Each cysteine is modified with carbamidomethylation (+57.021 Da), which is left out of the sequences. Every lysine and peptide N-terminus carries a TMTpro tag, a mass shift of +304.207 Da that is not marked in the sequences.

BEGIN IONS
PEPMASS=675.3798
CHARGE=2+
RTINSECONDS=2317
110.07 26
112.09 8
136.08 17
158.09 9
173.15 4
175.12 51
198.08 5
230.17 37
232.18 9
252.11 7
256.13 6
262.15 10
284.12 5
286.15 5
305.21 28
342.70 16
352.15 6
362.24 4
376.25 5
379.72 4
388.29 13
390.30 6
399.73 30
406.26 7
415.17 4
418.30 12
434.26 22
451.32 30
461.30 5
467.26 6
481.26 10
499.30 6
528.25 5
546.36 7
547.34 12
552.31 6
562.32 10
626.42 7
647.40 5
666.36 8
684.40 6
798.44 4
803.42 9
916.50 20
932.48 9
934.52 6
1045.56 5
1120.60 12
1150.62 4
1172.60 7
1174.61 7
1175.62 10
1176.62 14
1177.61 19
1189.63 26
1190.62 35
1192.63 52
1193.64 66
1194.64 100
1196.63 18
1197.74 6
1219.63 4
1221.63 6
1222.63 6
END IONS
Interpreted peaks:
175.12 y1
552.31 y4
666.36 y5
803.42 y6
916.50 y7
434.26 b1
547.34 b2
684.40 b3
798.44 b4
399.73 b4++
481.26 b5++
158.09 y1-NH3
406.26 a1
415.17 int. HNY
528.25 int. IHNY
110.07 immonium H
112.09 immonium R-NH3
136.08 immonium Y
305.21 tag ion
Candidate peptides:
#1 EIHNYLTR, 0.99
Modified residues: only the fixed ones
Chemical formula: C54[13C]7H97N15[15N]2O17
Monoisotopic mass: 1348.7424 Da
Mass error: +2.0 ppm
Matched intensity: 30%
Bond coverage: 6 of 7
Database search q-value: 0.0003
Precursor neutral mass: 1348.745 Da

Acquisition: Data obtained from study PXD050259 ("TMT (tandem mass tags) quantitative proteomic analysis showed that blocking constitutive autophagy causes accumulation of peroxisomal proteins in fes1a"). Source organism: Arabidopsis thaliana. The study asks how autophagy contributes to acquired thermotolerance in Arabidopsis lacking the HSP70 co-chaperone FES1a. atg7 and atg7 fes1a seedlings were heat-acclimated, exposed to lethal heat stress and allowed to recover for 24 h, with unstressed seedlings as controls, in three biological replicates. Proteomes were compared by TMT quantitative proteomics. Conditions of this sample: material: seedlings; medium: MS solid medium. The proteins had been digested by trypsin. Instrument: Q Exactive HF, HCD.